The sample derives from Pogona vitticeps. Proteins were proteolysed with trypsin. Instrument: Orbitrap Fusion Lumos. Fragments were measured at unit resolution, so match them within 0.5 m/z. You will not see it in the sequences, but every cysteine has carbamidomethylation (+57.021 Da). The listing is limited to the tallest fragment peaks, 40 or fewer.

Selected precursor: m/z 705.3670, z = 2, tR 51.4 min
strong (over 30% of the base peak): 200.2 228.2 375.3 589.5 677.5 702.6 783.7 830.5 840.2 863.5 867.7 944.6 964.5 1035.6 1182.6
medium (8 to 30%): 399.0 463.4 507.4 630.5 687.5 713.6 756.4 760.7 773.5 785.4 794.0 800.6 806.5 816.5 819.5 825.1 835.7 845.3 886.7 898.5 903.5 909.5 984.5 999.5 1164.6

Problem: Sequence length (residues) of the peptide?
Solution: 14 residues.

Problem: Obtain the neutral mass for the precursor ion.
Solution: Taking the proton mass 1.00728 off the m/z and then multiplying by 2 gives 1408.719 Da.

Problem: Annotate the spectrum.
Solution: 1035.6 is y11, 1182.6 is y12, 964.5 is y10, 863.5 is y9, 200.2 is a2, 375.3 is b3, 677.5 is y7, 228.2 is b2, 806.5 is y8, 507.4 is y5, 1164.6 is y12-H2O, 773.5 is b8-NH3, 903.5 is b9

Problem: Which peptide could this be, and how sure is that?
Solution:
1. NLFATGEGITATSK [firm]